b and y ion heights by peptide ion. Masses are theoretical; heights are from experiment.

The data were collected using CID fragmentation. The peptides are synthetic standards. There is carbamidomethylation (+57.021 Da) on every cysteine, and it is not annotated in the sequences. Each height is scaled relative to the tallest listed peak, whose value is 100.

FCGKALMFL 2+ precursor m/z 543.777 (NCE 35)
- 247.115, 1 [b4++]
- 279.170, 51 [y2]
- 308.106, 33 [b2]
- 339.176, 1 [b6++]
- 365.128, 2 [b3]
- 390.228, 3 [y7++]
- 404.696, 10 [b7++]
- 410.211, 11 [y3]
- 470.243, 18 [y8++]
- 478.230, 92 [b8++]
- 493.223, 12 [b4]
- 523.295, 5 [y4]
- 564.260, 4 [b5]
- 594.332, 3 [y5]
- 677.344, 25 [b6]
- 722.427, 3 [y6]
- 779.448, 100 [y7]
- 808.384, 88 [b7]
- 939.479, 7 [y8]
- 955.453, 29 [b8]

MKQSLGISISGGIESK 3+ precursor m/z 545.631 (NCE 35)
- 182.097, 1 [y3++]
- 234.145, 6 [y2]
- 238.120, 1 [b4++]
- 238.639, 1 [y4++]
- 260.143, 5 [b2]
- 267.150, 1 [y5++]
- 323.173, 1 [b6++]
- 339.177, 8 [y7++]
- 363.187, 4 [y3]
- 379.715, 12 [b7++]
- 388.201, 3 [b3]
- 395.719, 9 [y8++]
- 423.231, 13 [b8++]
- 439.235, 11 [y9++]
- 475.233, 10 [b4]
- 476.271, 6 [y4]
- 479.773, 41 [b9++]
- 495.777, 6 [y10++]
- 523.289, 52 [b10++]
- 524.288, 20 [y11++]
- 533.293, 33 [y5]
- 551.800, 1 [b11++]
- 580.311, 1 [b12++]
- 580.830, 5 [y12++]
- 588.317, 7 [b5]
- 590.314, 64 [y6]
- 624.346, 3 [y13++]
- 636.853, 4 [b13++]
- 645.339, 8 [b6]
- 677.346, 100 [y7]
- 688.375, 9 [y14++]
- 701.374, 16 [b14++]
- 744.890, 4 [b15++]
- 752.422, 6 [y15++]
- 758.423, 29 [b7]
- 790.430, 13 [y8]
- 845.455, 15 [b8]
- 877.463, 26 [y9]
- 958.539, 4 [b9]
- 990.547, 1 [y10]
- 1045.571, 1 [b10]
- 1047.568, 1 [y11]
- 1159.614, 1 [b12]
- 1160.652, 1 [y12]

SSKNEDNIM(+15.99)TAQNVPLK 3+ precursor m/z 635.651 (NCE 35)
- 209.108, 1 [b4++]
- 260.197, 2 [y2]
- 303.166, 3 [b3]
- 331.143, 1 [b6++]
- 357.250, 70 [y3]
- 385.232, 1 [y7++]
- 388.164, 2 [b7++]
- 417.209, 2 [b4]
- 444.707, 8 [b8++]
- 456.318, 9 [y4]
- 509.273, 18 [y9++]
- 518.224, 11 [b9++]
- 546.252, 6 [b5]
- 565.816, 8 [y10++]
- 568.748, 5 [b10++]
- 570.361, 10 [y5]
- 604.267, 38 [b11++]
- 622.837, 2 [y11++]
- 661.279, 5 [b6]
- 668.296, 7 [b12++]
- 680.350, 3 [y12++]
- 698.420, 29 [y6]
- 725.317, 12 [b13++]
- 744.872, 1 [y13++]
- 769.457, 11 [y7]
- 774.852, 100 [b14++]
- 775.322, 100 [b7]
- 801.893, 1 [y14++]
- 823.378, 2 [b15++]
- 865.941, 2 [y15++]
- 870.504, 26 [y8]
- 879.920, 9 [b16++]
- 888.406, 15 [b8]
- 909.457, 1 [y16++]
- 1017.540, 12 [y9]
- 1035.441, 4 [b9]
- 1136.489, 1 [b10]
- 1207.526, 1 [b11]
- 1335.584, 1 [b12]
- 1548.696, 1 [b14]